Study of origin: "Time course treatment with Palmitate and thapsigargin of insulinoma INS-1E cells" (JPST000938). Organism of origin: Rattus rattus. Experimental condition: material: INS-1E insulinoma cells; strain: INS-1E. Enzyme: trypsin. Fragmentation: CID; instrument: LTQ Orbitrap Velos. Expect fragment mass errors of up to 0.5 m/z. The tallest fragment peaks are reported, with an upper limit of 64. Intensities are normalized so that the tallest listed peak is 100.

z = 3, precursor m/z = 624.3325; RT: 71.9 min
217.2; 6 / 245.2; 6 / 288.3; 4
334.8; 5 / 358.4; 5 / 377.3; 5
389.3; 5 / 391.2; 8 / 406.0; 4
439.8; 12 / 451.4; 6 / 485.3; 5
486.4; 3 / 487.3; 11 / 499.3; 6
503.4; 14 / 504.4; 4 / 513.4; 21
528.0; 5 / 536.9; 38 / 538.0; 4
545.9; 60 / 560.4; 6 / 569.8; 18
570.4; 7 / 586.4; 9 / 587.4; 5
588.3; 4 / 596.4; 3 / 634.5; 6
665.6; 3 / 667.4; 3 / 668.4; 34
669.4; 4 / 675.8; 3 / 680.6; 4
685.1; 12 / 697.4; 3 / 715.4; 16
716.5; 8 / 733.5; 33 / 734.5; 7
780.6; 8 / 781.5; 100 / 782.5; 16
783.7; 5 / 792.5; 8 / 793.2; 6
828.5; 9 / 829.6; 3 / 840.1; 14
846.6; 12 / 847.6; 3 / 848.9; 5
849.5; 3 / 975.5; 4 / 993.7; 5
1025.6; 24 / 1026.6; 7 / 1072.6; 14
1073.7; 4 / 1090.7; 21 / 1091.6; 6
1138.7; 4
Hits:
- (+304.21)-TM(+15.99)DLPFLETNTLR 99%
Precursor error: -3.0 ppm
Share of listed intensity explained: 78%
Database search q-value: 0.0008
Precursor neutral mass: 1869.976 Da
Residues whose order the peaks leave open: T1-D3, L12-R13
Marked peaks: b4 = 781.5; y9^2 = 545.9; y9-H2O^2 = 536.9; b3 = 668.4; y6 or y12^2 = 733.5; b6 = 1025.6; b6^2 = 513.4; y9 = 1090.7; b7^2 = 569.8; y6-H2O = 715.4; b4 M+1 = 782.5; y9-H2O = 1072.6; b12-H2O^2 = 840.1; y4 = 503.4; b9^2 = 685.1; b5^2 = 439.8; y7 = 846.6; y7-H2O = 828.5; y5-H2O = 586.4; y6-H2O M+1 = 716.5; b11^2 = 792.5; b6 M+1 = 1026.6; b8^2 = 634.5; y9 M+1 = 1091.6; y8 = 993.7; y4-H2O = 485.3; y3 = 389.3; y9-H2O M+1 = 1073.7; y2 = 288.3; b3 M+1 = 669.4; b7 = 1138.7; y7 M+1 = 847.6; y7-H2O M+1 = 829.6